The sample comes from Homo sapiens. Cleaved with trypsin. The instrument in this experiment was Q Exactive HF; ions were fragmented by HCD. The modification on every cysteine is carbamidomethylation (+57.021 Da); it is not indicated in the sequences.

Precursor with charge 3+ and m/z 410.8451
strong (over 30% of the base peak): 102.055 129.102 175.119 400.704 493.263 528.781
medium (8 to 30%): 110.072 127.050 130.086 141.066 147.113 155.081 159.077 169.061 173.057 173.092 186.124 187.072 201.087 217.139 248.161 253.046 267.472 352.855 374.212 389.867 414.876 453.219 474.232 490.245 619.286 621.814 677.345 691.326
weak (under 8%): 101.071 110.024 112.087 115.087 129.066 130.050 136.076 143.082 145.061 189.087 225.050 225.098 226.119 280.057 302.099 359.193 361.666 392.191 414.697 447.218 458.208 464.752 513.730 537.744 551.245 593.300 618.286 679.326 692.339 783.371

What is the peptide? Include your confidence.
EGESHAENETK
Est. probability: 99%
Not ruled out: nothing close

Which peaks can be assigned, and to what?
| m/z | ion |
|---|---|
| 102.055 | a1 |
| 110.072 | imm(H) |
| 129.102 | y1-H2O |
| 130.086 | y1-NH3 |
| 147.113 | y1 |
| 159.077 | a2 |
| 169.061 | b2-H2O |
| 187.072 | b2 |
| 248.161 | y2 |
| 359.193 | y3-H2O |
| 414.697 | y7^2 |
| 458.208 | y8^2 |
| 513.730 | y9-H2O^2 |
| 551.245 | y10^2 |
| 691.326 | y6 |

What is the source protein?
Caveolae-associated protein 2 (CAVIN2, O95810), residues 304 to 314.

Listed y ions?
y1, y2, y6, y7, y8 and y10.

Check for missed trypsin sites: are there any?
None present.

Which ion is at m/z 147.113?
The m/z 147.113 peak is y1, meaning the last residue (K), charge 1+.